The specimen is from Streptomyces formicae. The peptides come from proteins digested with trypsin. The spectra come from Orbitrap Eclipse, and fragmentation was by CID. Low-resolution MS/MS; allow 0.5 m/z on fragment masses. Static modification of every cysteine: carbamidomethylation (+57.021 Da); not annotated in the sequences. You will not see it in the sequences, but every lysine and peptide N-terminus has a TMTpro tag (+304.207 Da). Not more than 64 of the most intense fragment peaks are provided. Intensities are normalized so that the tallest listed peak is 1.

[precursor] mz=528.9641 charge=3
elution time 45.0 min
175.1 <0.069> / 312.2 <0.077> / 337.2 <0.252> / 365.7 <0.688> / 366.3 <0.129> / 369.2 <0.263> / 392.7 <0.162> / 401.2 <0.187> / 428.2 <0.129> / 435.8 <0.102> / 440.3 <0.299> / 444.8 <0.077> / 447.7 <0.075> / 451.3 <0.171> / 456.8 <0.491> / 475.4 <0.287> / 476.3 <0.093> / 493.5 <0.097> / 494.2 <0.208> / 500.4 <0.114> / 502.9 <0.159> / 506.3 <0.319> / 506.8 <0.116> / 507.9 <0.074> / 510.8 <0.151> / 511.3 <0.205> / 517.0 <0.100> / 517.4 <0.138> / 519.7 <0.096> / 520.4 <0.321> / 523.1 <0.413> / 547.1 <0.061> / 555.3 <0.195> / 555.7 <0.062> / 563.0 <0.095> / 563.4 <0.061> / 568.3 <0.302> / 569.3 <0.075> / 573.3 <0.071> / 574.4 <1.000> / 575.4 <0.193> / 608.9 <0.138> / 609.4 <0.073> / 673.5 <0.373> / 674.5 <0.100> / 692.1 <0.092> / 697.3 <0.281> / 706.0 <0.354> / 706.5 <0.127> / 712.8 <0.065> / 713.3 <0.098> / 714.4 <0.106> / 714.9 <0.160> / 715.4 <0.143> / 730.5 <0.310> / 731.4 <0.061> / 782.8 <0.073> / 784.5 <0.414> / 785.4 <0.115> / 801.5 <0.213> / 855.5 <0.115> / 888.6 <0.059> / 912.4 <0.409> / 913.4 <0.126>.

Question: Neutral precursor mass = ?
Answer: In daltons, 1583.870, from (m/z − 1.00728) × 3.

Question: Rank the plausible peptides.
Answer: AVVVGASEQAGHR, very strong, 99%

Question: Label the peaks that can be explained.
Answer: y1 175.1 | y2 312.2 | y3 369.2 | y7(2+) 392.7 | b6(2+) 401.2 | y8(2+) 428.2 | b7-18(2+) 435.8 | y4 440.3 | b7(2+) 444.8 | y9-18(2+) 447.7 | y9(2+) 456.8 | b2 475.4 | b2 M+1 476.3 | b8-18(2+) 500.4 | y10(2+) 506.3 | precursor-18(3+) 523.1 | y11(2+) 555.7 | y5 568.3 | y5 M+1 569.3 | b9(2+) 573.3 | b3 574.4 | b3 M+1 575.4 | b10(2+) 608.9 | b4 673.5 | b4 M+1 674.5 | y6 697.3 | b12(2+) 706.0 | b5 730.5 | b5 M+1 731.4 | y7 784.5 | y7 M+1 785.4 | b6 801.5 | y8 855.5 | b7 888.6 | y9 912.4 | y9 M+1 913.4